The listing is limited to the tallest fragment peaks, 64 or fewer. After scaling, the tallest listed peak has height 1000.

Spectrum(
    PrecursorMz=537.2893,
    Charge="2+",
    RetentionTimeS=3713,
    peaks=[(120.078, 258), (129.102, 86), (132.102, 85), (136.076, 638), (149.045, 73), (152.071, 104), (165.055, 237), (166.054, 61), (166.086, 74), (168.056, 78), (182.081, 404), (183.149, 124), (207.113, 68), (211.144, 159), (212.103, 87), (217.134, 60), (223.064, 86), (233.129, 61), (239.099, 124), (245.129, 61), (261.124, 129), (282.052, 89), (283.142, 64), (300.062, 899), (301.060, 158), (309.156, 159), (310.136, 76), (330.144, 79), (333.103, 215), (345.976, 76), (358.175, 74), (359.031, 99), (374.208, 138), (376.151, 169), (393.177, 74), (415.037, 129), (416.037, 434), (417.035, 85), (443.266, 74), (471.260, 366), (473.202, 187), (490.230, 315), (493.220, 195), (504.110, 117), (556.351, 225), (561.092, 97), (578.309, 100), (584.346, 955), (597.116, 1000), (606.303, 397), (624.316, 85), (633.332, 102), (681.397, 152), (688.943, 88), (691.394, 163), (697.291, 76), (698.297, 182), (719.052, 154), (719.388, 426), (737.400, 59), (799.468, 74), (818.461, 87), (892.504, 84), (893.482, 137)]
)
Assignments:
mz,ion
182.081,y1
393.177,y3
490.230,y4
211.144,b2
374.208,b3
471.260,b4
584.346,b5
681.397,b6
376.151,y3-NH3
473.202,y4-NH3
183.149,a2
443.266,a4
556.351,a5
309.156,internal PPN
358.175,internal PYP
136.076,imm(Y)
Rank 1: IPYPLPPNY
Confidence in the match: 99%
Modifications: none
Chemical formula: C54H76N10O13
Error: +4.4 ppm
Share of listed intensity explained: 35%
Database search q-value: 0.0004
Protein match: Equilibrative nucleobase transporter 1 (SLC43A3, Q8NBI5)
Observed mass: 1072.564 Da

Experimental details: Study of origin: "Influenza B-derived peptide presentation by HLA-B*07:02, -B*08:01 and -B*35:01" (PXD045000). Species sampled: Homo sapiens. Recorded for this sample: strain: C1R.B*35:01; material: B-lymphoblastoid cells; genotype: transfected with HLA-B*35:01; treatment: uninfected; extract: HLA class I peptides immunopurified with W6/32 antibody; fraction: pool 9. Prep note: protease digestion skipped. Acquired on Q Exactive.